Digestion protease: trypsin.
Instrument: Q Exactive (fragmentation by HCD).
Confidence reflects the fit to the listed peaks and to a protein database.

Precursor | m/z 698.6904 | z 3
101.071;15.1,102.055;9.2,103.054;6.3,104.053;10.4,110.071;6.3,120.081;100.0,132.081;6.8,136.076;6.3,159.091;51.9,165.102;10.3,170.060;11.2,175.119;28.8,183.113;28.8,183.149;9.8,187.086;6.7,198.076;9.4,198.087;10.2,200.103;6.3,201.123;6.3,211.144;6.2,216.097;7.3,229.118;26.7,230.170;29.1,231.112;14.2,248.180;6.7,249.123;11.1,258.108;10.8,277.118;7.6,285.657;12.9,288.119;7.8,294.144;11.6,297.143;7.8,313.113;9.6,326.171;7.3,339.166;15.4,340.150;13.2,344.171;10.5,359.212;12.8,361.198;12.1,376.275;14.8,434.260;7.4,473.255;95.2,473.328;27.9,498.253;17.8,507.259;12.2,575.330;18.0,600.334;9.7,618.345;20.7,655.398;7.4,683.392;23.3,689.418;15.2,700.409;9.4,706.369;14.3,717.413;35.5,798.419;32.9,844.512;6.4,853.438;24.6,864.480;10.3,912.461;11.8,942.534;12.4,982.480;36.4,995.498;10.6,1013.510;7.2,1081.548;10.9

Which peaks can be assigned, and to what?
* 102.06 = Imm-E
* 104.05 = Imm-M
* 120.08 = Imm-F
* 159.09 = Imm-W
* 175.12 = y1
* 183.11 = internal TV-H2O
* 183.15 = internal PL-CO
* 198.09 = internal NT-H2O
* 201.12 = internal TV
* 211.14 = internal PL
* 216.10 = internal NT
* 229.12 = internal LD
* 230.17 = cleaved tag
* 249.12 = internal EF-CO
* 277.12 = internal EF
* 326.17 = internal PLD
* 344.17 = y2-NH3
* 359.21 = b1
* 361.20 = y2
* 473.26 = b2
* 575.33 = y4
* 655.40 = a4
* 683.39 = b4
* 706.37 = y5
* 798.42 = b5
* 853.44 = y6
* 912.46 = b6
* 982.48 = y7
* 995.50 = b7-H2O
* 1013.51 = b7
* 1081.55 = y8

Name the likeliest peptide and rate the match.
- [TMT6plex]-ENPLDNTVEFMTIWR	very high

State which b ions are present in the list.
b1, b2, b4, b5, b6 and b7.

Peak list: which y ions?
y1, y2, y4, y5, y6, y7 and y8.